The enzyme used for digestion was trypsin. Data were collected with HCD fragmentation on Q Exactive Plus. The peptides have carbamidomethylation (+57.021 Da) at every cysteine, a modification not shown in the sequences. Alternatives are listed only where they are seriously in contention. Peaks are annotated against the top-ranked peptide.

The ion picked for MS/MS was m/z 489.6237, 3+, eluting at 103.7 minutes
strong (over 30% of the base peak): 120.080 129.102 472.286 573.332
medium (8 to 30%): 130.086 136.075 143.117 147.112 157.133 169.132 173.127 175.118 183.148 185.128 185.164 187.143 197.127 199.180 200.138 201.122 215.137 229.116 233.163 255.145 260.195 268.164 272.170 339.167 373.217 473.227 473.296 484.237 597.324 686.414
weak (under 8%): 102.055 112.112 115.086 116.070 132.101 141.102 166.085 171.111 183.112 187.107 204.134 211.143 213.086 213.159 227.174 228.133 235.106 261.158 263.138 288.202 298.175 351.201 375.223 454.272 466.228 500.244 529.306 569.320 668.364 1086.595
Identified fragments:
- 157.133: a2
- 175.118: y1
- 185.128: b2
- 228.133: y4-NH3++
- 255.145: y2-NH3
- 268.164: internal APV
- 272.170: y2
- 298.175: internal VTP
- 373.217: y3
- 454.272: y4-H2O
- 472.286: y4
- 484.237: internal PVATD
- 573.332: y5
- 597.324: internal PVATDL
- 668.364: b7
- 686.414: y6
Interpretation: LAPVATDLLTVTPR
Certainty: high
Modifications: none
Formula: C66H115N17O20
Precursor error: -0.8 ppm
Intensity explained: 33%
Backbone bonds with an ion: 8 of 13
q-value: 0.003
Observed mass: 1465.849 Da